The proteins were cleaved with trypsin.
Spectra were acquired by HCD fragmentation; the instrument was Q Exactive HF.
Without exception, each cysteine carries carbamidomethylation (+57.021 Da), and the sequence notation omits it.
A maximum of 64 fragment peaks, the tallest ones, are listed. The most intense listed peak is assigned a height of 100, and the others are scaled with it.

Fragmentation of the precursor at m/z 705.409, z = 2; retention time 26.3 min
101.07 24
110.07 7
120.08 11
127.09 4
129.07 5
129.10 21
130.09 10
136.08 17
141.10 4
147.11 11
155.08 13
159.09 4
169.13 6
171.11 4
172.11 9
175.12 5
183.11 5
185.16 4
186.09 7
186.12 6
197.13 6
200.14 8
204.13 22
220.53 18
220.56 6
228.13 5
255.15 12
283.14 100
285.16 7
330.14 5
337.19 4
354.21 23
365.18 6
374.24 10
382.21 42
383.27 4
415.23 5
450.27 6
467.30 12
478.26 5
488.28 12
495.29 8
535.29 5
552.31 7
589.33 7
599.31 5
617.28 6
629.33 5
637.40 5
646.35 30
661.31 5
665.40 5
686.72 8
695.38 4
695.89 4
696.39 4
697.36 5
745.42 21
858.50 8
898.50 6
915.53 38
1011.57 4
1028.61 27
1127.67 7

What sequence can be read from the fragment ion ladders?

Charge 2+ and m/z 705.409 put the neutral mass of the precursor at 1408.803 Da.

y series, reading in from the C-terminus, initial value water plus a proton (19.018):
y1 147.11: +128.09 = K
y2 204.13: +57.02 = G
y4 374.24: +170.11 = a gap, perhaps A + V, or G + L/I
y5 488.28: +114.04 = N
y6 589.33: +101.05 = T
y7 646.35: +57.02 = G
y8 745.42: +99.07 = V
y9 858.50: +113.08 = L/I
y10 915.53: +57.03 = G
y11 1028.61: +113.08 = L/I
y12 1127.67: +99.06 = V
From the end of the y ladder to the whole peptide (MH+): 282.14 = unidentified residues

Start at 1.007 (a proton) and follow the b series from the N-terminus:
b2 155.08: +154.07 = a gap, perhaps G + P
b3 283.14: +128.06 = Q
b4 382.21: +99.07 = V
b5 495.29: +113.08 = L/I
b6 552.31: +57.02 = G
b7 665.40: +113.09 = L/I

Sequence with mass gaps: <gap 154.07>QVLGLVGTN<gap 170.11>GK. I and L are not distinguished.

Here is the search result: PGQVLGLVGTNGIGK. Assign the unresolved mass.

- PG: calculated 154.074, observed 154.07
- GI: calculated 170.106, observed 170.11
Its calculated mass is 1408.804 Da, and the precursor gives 1408.803.

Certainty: 0.99
Peak annotations:
283.14,b3
382.21,b4
915.53,y10
646.35,y7
1028.61,y11
101.07,imm. Q
354.21,a4
204.13,y2
129.10,y1-18
745.42,y8
155.08,b2
255.15,a3
467.30,a5
488.28,y5
147.11,y1
374.24,y4
130.09,y1-17
200.14,int QV-28
858.50,y9
495.29,b5
186.09,int GQ
589.33,y6
552.31,b6
285.16,int GQV
1127.67,y12
186.12,y2-18
365.18,b4-17
898.50,y10-17
228.13,int QV
629.33,y7-17
478.26,b5-17
330.14,int GTNG
665.40,b7
535.29,b6-17
127.09,a2
383.27,int VLGL
1011.57,y11-17
171.11,int LG